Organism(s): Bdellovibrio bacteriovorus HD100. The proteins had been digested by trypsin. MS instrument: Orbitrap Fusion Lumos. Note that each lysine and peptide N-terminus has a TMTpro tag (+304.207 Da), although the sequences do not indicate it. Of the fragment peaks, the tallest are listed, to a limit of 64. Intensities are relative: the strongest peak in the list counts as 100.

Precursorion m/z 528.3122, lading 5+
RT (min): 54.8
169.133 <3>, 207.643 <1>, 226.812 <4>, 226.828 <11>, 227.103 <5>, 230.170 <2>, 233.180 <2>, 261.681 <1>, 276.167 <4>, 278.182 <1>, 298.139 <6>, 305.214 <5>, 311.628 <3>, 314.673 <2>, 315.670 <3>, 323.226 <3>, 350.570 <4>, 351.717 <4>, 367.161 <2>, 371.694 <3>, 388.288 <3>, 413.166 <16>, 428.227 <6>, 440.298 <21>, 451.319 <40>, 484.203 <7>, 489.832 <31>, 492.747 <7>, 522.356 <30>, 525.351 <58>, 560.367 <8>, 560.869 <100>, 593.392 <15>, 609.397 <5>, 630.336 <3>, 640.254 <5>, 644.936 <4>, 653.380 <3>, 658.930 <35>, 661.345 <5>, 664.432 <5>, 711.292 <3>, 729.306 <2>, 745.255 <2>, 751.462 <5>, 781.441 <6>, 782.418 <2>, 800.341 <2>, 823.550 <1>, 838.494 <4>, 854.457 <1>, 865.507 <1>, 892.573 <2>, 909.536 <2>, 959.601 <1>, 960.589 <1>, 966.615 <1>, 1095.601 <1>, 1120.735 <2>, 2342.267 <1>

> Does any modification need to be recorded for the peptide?
Nope.

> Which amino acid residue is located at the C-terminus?
The residue is lysine (K).

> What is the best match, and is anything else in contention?
KAAVAAPVPEADASSAAAK
Match probability: 99%

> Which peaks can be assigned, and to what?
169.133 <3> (unassigned), 207.643 <1> (unassigned), 226.812 <4> (unassigned), 226.828 <11> (unassigned), 227.103 <5> (int PE), 230.170 <2> (unassigned), 233.180 <2> (unassigned), 261.681 <1> (y2(2+)), 276.167 <4> (unassigned), 278.182 <1> (unassigned), 298.139 <6> (int PEA), 305.214 <5> (cleaved tag), 311.628 <3> (unassigned), 314.673 <2> (unassigned), 315.670 <3> (unassigned), 323.226 <3> (unassigned), 350.570 <4> (unassigned), 351.717 <4> (unassigned), 367.161 <2> (unassigned), 371.694 <3> (unassigned), 388.288 <3> (unassigned), 413.166 <16> (int PEAD), 428.227 <6> (unassigned), 440.298 <21> (b3(2+)), 451.319 <40> (y1), 484.203 <7> (int PEADA), 489.832 <31> (b4(2+)), 492.747 <7> (unassigned), 522.356 <30> (y2), 525.351 <58> (b5(2+)), 560.367 <8> (unassigned), 560.869 <100> (b6(2+)), 593.392 <15> (y3), 609.397 <5> (b7(2+)), 630.336 <3> (unassigned), 640.254 <5> (unassigned), 644.936 <4> (unassigned), 653.380 <3> (unassigned), 658.930 <35> (b8(2+)), 661.345 <5> (y11(2+)), 664.432 <5> (y4), 711.292 <3> (unassigned), 729.306 <2> (unassigned), 745.255 <2> (unassigned), 751.462 <5> (y5), 781.441 <6> (unassigned), 782.418 <2> (unassigned), 800.341 <2> (unassigned), 823.550 <1> (unassigned), 838.494 <4> (y6), 854.457 <1> (unassigned), 865.507 <1> (unassigned), 892.573 <2> (unassigned), 909.536 <2> (y7), 959.601 <1> (unassigned), 960.589 <1> (unassigned), 966.615 <1> (unassigned), 1095.601 <1> (y9), 1120.735 <2> (b6), 2342.267 <1> (unassigned)

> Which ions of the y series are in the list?
y1, y2, y3, y4, y5, y6, y7, y9 and y11.

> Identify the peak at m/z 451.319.
The annotation at m/z 451.319 is y1, which stands for the last residue (K), charge 1+.

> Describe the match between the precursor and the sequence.
Expected m/z 528.3137; deviation -2.8 ppm.

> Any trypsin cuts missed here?
Count: 1. Location: after K1.